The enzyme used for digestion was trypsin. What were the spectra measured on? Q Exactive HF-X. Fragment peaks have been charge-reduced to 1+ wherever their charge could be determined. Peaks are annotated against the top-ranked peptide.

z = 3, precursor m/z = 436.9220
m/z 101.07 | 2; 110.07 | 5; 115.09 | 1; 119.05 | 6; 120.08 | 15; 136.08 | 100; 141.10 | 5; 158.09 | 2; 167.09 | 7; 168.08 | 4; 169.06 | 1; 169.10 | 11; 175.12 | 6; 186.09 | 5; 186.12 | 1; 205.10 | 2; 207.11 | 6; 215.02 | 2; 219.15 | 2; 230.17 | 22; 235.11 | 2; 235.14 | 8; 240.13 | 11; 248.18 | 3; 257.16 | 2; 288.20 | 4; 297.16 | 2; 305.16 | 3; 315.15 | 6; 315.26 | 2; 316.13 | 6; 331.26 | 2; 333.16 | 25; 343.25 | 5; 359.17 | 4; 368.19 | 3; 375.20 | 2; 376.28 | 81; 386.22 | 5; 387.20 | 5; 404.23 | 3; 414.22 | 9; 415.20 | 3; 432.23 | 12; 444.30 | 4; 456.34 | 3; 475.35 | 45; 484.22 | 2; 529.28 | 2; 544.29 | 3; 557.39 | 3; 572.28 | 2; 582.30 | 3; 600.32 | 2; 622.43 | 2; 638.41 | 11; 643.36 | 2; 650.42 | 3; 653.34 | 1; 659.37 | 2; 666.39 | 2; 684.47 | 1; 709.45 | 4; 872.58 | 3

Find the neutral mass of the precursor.
The neutral mass is 1307.744 Da, from (m/z − 1.00728) × 3.

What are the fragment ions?
376.28	y1 +K[TMT6plex]
475.35	y2 +V
638.41	y3 +Y
709.45	y4 +A
186.09	b2 +QG
333.16	b3 +F
432.23	b4 +V
529.28	b5 +P
600.32	b6 +A
168.08	b2-H2O
169.06	b2-NH3
315.15	b3-H2O
316.13	b3-NH3
414.22	b4-H2O
415.20	b4-NH3
582.30	b6-H2O
653.34	b7-H2O
101.07	a1
158.09	a2
305.16	a3
404.23	a4
141.10	int. PA-CO
169.10	int. PA
205.10	int. GF
207.11	int. AY-CO
235.11	int. AY
240.13	int. PAA
120.08	immonium F
136.08	immonium Y
230.17	whole tag

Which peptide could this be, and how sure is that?
QGFVPAAYVK[TMT6plex]
Confidence in the match: 0.99
Other contenders: nothing close

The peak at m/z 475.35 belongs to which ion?
m/z 475.35 = y2; the last 2 residues (VK), charge 1+.

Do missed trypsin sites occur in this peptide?
No.

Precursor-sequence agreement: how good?
The expected m/z is 436.9220, making the error +0.1 ppm.